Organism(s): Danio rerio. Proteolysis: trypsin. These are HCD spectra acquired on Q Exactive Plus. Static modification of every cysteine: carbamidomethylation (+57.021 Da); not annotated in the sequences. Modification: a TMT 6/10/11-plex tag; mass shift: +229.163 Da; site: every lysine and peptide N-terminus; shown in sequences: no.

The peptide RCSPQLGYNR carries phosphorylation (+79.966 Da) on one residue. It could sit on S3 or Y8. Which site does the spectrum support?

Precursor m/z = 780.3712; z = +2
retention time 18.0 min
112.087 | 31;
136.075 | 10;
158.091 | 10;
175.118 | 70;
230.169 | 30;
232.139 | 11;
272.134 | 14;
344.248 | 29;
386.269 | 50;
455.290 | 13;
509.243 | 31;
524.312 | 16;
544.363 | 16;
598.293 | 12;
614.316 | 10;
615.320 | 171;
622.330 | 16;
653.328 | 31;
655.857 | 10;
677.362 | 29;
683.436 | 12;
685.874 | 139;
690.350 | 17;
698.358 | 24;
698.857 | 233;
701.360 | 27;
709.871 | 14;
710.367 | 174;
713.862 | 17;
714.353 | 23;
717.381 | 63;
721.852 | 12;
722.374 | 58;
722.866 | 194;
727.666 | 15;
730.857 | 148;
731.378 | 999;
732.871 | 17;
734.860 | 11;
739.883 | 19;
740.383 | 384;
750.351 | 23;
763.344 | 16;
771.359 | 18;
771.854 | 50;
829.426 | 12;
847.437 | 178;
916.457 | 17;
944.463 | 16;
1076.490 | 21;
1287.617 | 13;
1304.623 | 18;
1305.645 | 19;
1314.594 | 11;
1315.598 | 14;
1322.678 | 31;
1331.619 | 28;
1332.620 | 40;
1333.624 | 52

The evidence from y4 at 509.243, y5 at 622.330 and y7 at 847.437 fits S3 and not Y8. The location is S3: RCS[+79.9663]PQLGYNR.

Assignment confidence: 99%
Labelled peaks: 112.087 (imm(R-NH3)); 136.075 (imm(Y)); 158.091 (y1-NH3); 175.118 (y1); 230.169 (whole tag); 272.134 (y2-NH3); 386.269 (b1); 509.243 (y4); 615.320 (b3-H3PO4); 622.330 (y5); 731.378 (precursor-H3PO4(2+)); 771.359 (precursor-H2O(2+)); 771.854 (precursor-NH3(2+)); 847.437 (y7); 916.457 (y8-H3PO4); 1076.490 (y9-H3PO4)